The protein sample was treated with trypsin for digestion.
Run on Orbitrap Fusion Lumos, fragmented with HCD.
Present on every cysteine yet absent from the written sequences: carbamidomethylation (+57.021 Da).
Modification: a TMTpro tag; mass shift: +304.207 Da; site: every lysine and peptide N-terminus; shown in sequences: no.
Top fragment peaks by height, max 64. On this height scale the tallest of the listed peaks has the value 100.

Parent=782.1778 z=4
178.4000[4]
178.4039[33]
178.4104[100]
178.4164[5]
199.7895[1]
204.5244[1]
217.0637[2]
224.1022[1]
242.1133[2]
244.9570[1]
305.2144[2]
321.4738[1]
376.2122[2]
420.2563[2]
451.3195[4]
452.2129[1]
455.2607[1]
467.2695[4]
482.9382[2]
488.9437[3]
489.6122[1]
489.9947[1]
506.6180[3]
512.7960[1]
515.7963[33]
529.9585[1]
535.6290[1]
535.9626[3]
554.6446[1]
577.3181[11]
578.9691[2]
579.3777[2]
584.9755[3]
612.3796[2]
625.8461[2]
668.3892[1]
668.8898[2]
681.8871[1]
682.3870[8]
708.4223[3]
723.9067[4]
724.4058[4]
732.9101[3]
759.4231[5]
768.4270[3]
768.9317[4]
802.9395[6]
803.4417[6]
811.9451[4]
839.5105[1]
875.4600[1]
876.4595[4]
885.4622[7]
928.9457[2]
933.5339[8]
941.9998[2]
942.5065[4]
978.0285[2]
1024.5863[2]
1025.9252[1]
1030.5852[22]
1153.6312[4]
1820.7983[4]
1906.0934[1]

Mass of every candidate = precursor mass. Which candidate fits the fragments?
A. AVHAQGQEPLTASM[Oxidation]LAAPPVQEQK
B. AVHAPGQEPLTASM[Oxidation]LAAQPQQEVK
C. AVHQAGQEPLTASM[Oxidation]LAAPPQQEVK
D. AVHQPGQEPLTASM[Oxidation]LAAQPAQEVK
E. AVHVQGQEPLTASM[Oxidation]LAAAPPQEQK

Choice E, AVHVQGQEPLTASM[Oxidation]LAAAPPQEQK. Number of matched b and y ions: 4 for A, 3 for B, 2 for C, 2 for D and 21 for E.

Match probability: 0.99
Fragment ions: 305.2144 -> tag ion | 420.2563 -> b5²⁺ | 451.3195 -> y1 | 452.2129 -> internal PPQE | 467.2695 -> y5²⁺ | 512.7960 -> b7²⁺ | 515.7963 -> y6²⁺ | 577.3181 -> b8²⁺ | 579.3777 -> y2 | 612.3796 -> b3 | 625.8461 -> b9²⁺ | 682.3870 -> b10²⁺ | 708.4223 -> y3 | 723.9067 -> b11-H2O²⁺ | 724.4058 -> b11-H2O²⁺ isotope | 732.9101 -> b11²⁺ | 759.4231 -> b12-H2O²⁺ | 768.4270 -> b12²⁺ | 768.9317 -> b12²⁺ isotope | 802.9395 -> b13-H2O²⁺ | 803.4417 -> b13-H2O²⁺ isotope | 811.9451 -> b13²⁺ | 839.5105 -> b5 | 876.4595 -> b14-H2O²⁺ | 885.4622 -> b14²⁺ | 933.5339 -> y5 | 941.9998 -> b15²⁺ | 978.0285 -> y16-H2O²⁺ | 1024.5863 -> b7 | 1030.5852 -> y6 | 1153.6312 -> b8